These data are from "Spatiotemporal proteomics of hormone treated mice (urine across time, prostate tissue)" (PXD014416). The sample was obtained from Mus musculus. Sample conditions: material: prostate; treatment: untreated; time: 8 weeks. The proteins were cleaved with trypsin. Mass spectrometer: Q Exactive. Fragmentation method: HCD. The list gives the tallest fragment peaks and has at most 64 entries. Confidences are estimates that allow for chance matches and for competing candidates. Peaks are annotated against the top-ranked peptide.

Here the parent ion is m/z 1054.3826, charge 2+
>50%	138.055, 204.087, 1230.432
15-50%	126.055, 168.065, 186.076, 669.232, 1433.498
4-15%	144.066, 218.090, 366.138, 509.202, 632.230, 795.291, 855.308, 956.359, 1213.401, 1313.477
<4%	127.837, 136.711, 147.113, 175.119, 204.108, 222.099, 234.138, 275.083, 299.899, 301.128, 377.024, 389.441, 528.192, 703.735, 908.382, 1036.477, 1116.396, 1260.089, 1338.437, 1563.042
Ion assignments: -
Possible peptides: no confident match
Precursor neutral mass: 2106.751 Da